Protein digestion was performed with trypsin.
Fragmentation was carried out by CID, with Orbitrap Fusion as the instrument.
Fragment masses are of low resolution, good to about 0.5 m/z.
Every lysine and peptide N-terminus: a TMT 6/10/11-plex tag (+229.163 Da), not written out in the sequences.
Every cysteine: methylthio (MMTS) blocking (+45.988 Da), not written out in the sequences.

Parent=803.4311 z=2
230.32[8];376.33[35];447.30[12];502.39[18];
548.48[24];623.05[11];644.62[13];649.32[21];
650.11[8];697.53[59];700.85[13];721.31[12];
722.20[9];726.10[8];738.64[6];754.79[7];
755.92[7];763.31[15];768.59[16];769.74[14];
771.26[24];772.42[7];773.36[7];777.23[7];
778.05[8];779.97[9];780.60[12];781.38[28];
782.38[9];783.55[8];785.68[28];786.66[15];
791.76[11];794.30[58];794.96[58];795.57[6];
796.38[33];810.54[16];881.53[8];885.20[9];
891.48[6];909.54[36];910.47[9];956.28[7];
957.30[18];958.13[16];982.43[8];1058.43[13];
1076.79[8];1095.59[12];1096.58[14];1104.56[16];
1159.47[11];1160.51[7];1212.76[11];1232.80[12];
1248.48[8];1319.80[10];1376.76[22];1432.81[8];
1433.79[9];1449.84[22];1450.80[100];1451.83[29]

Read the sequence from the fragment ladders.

The precursor at m/z 803.4311, charge 2+, has a neutral mass of 1604.848 Da.

y ladder from the C-terminus, baseline water + proton = 19.018:
y1 376.33: +357.31 = K(+229.16)
y2 447.30: +70.97 = A
y3 548.48: +101.18 = T
y4 697.53: +149.05 = C(+45.99)
y5 810.54: +113.01 = L/I
y7 1104.56: +294.02 = possibly F + F, or F + M(+15.99), or M + Y, or M(+15.99) + M(+15.99)
y8 1232.80: +128.24 = Q
y9 1319.80: +87.00 = S
Interval from the last y ion to the full peptide (MH+): 286.05 = G with the terminal +229.16

b series, N-terminal residue first, counted from a proton (1.007):
b(n) 502.39: +501.38 = a stretch that the mass alone does not identify
b(n) 649.32: +146.93 = F
b(n) 796.38: +147.06 = F
b(n) 909.54: +113.16 = L/I
b(n) 1058.43: +148.89 = C(+45.99)
b(n) 1159.47: +101.04 = T
The last b ion falls 428.37 short of MH+ minus water, which corresponds to possibly A + K(+229.16)

The matched sequence, GSQFFICTAK, has a theoretical mass of 1604.846 Da. The ladders do not distinguish L from I.

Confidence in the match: confident
Peak annotations: y1 376.33 | y2 447.30 | b3 502.39 | y3 548.48 | b4 649.32 | y4 697.53 | parent-18^2 794.30 | b5 796.38 | y5 810.54 | a6 881.53 | b6-18 891.48 | b6 909.54 | b6 isotope 910.47 | b7 1058.43 | y7 1104.56 | b8 1159.47 | b8 isotope 1160.51 | b9-18 1212.76 | y8 1232.80 | y9 1319.80